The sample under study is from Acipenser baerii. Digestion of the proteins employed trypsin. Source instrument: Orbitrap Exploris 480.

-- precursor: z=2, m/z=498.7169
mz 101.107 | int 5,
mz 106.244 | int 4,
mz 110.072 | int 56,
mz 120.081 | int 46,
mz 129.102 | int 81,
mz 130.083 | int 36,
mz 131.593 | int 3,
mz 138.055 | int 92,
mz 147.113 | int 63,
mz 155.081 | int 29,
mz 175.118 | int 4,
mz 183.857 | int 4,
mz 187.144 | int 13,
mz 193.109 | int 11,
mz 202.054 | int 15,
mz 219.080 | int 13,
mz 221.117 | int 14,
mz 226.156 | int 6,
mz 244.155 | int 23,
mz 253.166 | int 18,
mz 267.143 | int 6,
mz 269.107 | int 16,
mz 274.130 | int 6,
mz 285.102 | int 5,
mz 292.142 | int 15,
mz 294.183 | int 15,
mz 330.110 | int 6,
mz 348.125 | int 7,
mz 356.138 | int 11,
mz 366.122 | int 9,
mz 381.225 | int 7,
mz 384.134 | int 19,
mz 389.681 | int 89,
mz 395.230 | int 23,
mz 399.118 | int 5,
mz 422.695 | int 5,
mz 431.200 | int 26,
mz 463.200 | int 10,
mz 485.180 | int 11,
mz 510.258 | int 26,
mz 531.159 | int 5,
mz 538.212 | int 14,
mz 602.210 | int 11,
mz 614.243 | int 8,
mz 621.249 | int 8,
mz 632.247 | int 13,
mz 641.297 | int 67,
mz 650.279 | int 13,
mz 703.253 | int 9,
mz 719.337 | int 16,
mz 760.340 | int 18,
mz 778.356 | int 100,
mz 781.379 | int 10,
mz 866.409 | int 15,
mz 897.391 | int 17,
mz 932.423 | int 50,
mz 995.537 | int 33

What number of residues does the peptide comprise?
Number of residues: 8.

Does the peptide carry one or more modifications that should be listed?
Yes, this peptide has oxidation on M2.

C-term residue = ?
Lysine [K].

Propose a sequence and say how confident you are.
AM(ox)HMDTFK
Match confidence: 99%
Not ruled out: none in contention

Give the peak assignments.
101.107 is immonium K | 110.072 is immonium H | 120.081 is immonium F | 129.102 is y1-H2O | 147.113 is y1 | 155.081 is b2-CH4SO | 219.080 is b2 | 269.107 is int. HM | 285.102 is int. M(ox)H | 292.142 is b3-CH4SO | 294.183 is y2 | 330.110 is int. MDT-H2O | 348.125 is int. MDT | 356.138 is b3 | 384.134 is int. HMD | 389.681 is y6++ | 395.230 is y3 | 431.200 is y7-CH4SO++ | 463.200 is y7++ | 485.180 is int. HMDT | 510.258 is y4 | 538.212 is b5-CH4SO | 602.210 is b5 | 641.297 is y5 | 703.253 is b6 | 760.340 is y6-H2O | 778.356 is y6